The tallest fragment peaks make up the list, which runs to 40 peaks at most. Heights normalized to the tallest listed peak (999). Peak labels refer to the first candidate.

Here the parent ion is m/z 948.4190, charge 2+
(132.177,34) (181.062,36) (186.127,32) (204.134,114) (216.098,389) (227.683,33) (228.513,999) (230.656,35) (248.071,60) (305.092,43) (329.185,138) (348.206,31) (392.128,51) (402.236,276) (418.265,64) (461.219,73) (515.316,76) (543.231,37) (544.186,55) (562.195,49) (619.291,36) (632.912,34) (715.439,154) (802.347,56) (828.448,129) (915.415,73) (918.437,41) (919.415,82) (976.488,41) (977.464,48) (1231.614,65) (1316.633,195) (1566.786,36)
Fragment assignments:
ion	m/z
b2	248.07
b3	305.09
b4	392.13
y4	402.24
y5	515.32
b6-18	562.20
y8	828.45
y12	1316.63
Putative peptide: SC[Carbamidomethyl]GSSTPDEFPTDIPGTK
Assignment confidence: probable
Molecular formula: C79H122N20O32S
Calculated mass: 1894.8255 Da
Mass error: -1.1 ppm
Intensity explained: 24%
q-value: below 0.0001
Protein: Eukaryotic translation initiation factor 2 subunit 3 (EIF2S3, P41091)
Protein's organism: Homo sapiens
Measured neutral mass: 1894.823 Da

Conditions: In terms of species, the sample is from Homo sapiens. enzyme=trypsin. Fragment spectra were generated by HCD and measured on Orbitrap Exploris 480.